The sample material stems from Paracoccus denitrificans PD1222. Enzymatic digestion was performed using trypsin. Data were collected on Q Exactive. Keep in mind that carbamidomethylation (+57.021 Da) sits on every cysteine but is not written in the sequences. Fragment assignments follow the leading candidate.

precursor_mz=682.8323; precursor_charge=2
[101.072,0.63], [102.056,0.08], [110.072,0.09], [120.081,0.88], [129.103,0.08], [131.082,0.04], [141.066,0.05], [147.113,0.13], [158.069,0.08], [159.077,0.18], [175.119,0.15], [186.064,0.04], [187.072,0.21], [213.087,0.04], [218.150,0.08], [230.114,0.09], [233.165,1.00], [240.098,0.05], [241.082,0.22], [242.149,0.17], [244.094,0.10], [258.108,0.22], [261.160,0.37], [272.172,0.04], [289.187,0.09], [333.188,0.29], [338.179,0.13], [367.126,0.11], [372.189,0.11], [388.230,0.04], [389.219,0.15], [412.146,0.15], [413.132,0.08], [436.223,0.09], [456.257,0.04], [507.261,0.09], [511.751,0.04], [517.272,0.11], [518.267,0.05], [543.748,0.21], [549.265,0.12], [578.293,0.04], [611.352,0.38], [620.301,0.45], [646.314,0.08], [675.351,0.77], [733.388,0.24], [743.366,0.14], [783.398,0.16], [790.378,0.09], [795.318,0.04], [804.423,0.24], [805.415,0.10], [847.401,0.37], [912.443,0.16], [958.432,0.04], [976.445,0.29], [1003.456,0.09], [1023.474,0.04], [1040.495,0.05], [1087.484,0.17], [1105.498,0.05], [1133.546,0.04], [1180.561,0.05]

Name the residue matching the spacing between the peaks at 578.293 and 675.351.
Spacing 97.058 -> proline (P), residue mass 97.053.

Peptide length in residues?
Residues: 13.

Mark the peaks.
imm Q 101.07; imm E 102.06; imm F 120.08; y1-H2O 129.10; y1 147.11; EG-CO internal 159.08; EG internal 187.07; DP internal 213.09; y2 218.15; QE-CO internal 230.11; a2 233.17; QE-H2O internal 240.10; LQ internal 242.15; QE internal 258.11; b2 261.16; y3 289.19; y7++ 338.18; b3-NH3 372.19; b3 389.22; y4 436.22; y5 507.26; b4 518.27; y11-H2O++ 543.75; y6 578.29; y7-CH4SO 611.35; y7 675.35; y9-CH4SO 783.40; y8 790.38; y9 847.40; y10-CH4SO 912.44; y10-H2O 958.43; y10 976.45; y11-NH3 1087.48

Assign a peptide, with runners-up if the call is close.
FLQEGDPAAM(+15.99)AAK [confident]

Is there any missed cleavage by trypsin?
It has none.

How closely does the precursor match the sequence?
Error +4.3 ppm vs. calculated m/z 682.8294.

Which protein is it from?
Arginine--tRNA ligase (argS, A1B373), residues 542 to 554.